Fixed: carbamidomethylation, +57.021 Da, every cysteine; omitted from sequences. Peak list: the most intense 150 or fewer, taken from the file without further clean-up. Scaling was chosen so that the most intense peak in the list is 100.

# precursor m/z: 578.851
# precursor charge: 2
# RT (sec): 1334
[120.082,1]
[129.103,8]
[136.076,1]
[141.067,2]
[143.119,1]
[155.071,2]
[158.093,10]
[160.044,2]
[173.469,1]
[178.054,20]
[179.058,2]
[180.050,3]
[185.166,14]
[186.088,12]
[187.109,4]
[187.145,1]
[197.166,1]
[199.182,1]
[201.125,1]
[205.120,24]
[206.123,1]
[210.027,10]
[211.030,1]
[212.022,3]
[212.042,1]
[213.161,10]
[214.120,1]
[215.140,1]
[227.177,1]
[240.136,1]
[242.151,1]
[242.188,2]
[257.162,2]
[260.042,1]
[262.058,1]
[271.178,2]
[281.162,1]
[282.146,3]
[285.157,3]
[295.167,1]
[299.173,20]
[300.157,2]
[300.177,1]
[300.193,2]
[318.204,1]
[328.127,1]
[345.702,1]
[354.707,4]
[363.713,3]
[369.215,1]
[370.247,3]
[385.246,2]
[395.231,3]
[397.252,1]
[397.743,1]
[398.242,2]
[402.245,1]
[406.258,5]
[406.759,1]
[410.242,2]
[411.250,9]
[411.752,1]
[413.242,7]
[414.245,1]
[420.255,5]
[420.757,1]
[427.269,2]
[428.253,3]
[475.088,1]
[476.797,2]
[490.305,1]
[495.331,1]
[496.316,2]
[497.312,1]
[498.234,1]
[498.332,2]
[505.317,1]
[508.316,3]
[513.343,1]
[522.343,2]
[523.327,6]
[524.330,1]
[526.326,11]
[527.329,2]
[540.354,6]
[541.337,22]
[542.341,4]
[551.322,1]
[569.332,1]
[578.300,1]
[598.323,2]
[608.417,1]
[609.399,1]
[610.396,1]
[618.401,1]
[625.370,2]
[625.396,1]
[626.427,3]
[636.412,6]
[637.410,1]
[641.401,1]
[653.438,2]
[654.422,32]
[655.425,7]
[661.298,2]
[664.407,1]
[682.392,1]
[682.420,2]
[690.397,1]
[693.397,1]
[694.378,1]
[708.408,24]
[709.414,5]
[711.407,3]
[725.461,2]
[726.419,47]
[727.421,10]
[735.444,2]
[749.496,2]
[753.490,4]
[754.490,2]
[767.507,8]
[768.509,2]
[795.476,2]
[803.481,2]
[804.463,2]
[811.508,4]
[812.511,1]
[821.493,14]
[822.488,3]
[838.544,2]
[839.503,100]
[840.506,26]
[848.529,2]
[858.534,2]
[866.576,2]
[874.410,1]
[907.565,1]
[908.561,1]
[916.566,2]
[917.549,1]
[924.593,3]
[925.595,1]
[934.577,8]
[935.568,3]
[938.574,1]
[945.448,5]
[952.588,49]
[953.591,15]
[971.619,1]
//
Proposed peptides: {"NAIKPTTILVS": "very high, 99%"}
Mods: none
Chemical formula: C52H93N13O16
Calculated mass: 1155.6863 Da
Intensity explained: 64%
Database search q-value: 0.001
Residues the ladder does not order: N1-A2, P5-T6
Fragment matches: a2 158.093, int. LV-CO 185.166, b2 186.088, y2-H2O 187.109, int. TI-CO 187.145, int. IL-CO 199.182, y2 205.120, y2 iso1 206.123, int. LV 213.161, int. TI 215.140, int. IL 227.177, int. IK 242.188, a3 271.178, b3-H2O 281.162, b3-NH3 282.146, b3 299.173, int. PTT 300.157, b3 iso1 300.177, y3-H2O 300.193, y3 318.204, b7-H2O 2+ 354.707, b7 2+ 363.713, b4-NH3 410.242, b8-H2O 2+ 411.250, b8-H2O 2+ iso1 411.752, int. PTTI 413.242, int. PTTI iso1 414.245, b8 2+ 420.255, b8 2+ iso1 420.757, b4 427.269, int. KPTT 428.253, b9 2+ 476.797, b10 2+ 526.326, b6 625.370, int. PTTILV 625.396, b7-H2O 708.408, b7-H2O iso1 709.414, b7 726.419, b7 iso1 727.421, a8 811.508, a8 iso1 812.511, b8-H2O 821.493, b8 839.503, b8 iso1 840.506, y8 858.534, a9 924.593, a9 iso1 925.595, b9-H2O 934.577, b9-NH3 935.568, b9 952.588, b9 iso1 953.591, y9 971.619

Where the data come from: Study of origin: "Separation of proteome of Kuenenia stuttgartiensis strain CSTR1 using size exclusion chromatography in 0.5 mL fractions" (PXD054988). The sample material stems from Candidatus Kuenenia stuttgartensis. Conditions of this sample: run type: fraction series; strain: CSTR1; material: cell extract; extract: size exclusion fraction F17 (0.5 mL); fraction: F17. Digestion enzyme: trypsin. Spectra from Orbitrap Fusion, fragmentation method HCD.